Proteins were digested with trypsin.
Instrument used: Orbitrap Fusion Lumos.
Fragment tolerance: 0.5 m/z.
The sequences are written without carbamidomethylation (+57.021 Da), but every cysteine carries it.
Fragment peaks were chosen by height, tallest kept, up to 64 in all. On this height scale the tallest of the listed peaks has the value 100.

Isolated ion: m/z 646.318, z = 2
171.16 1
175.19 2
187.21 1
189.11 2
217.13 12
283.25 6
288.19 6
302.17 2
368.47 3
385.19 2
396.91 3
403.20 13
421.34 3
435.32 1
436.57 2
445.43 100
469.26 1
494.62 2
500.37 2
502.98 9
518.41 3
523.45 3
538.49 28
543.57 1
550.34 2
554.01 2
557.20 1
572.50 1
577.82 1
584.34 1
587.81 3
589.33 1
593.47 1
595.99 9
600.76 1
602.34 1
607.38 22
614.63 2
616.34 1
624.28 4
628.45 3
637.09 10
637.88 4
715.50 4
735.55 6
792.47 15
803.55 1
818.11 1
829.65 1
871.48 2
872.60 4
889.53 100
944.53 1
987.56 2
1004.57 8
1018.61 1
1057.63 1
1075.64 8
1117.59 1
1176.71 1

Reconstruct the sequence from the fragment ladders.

Precursor at m/z 646.318 and 2+, hence neutral mass 1290.621 Da.

y ladder from the C-terminus, baseline water + proton = 19.018:
y1 175.19: +156.17 = R
y3 421.34: +246.15 = possibly D + M, or F + V, or M(+15.99) + V
y4 550.34: +129.00 = E
y5 607.38: +57.04 = G
y6 735.55: +128.17 = K/Q
y7 792.47: +56.92 = G
y8 889.53: +97.06 = P
y9 1004.57: +115.04 = D
y10 1075.64: +71.07 = A
Gap from the last y ion to MH+: 215.99 = possibly D + T, or E + S

Starting from a proton (1.007), the b series reads from the N-terminus:
b2 217.13: +216.12 = possibly D + T, or E + S
b3 288.19: +71.06 = A
b4 403.20: +115.01 = D
b 871.48: +468.28 = a gap (residues unknown)
b 1117.59: +246.11 = possibly D + M, or F + V, or M(+15.99) + V
Between the last b ion and the whole peptide (MH+ - H2O): 156.03 = R

Partial sequence: <gap 216.12>ADPG(K/Q)GE<gap 246.11>R.

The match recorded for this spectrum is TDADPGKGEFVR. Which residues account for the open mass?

216.12: TD, 216.075 by calculation
246.11: FV, 246.137 by calculation
Total: 1290.620 Da calculated, 1290.621 Da from the precursor.

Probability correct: 99%
Matched peaks: 175.19 (y1), 421.34 (y3), 550.34 (y4), 607.38 (y5), 735.55 (y6), 368.47 (y6^2), 792.47 (y7), 396.91 (y7^2), 889.53 (y8), 445.43 (y8^2), 1004.57 (y9), 502.98 (y9^2), 1075.64 (y10), 538.49 (y10^2), 595.99 (y11^2), 217.13 (b2), 288.19 (b3), 403.20 (b4), 871.48 (b9), 1117.59 (b11), 872.60 (y8-17), 987.56 (y9-17), 189.11 (a2), 637.09 (prec-18^2)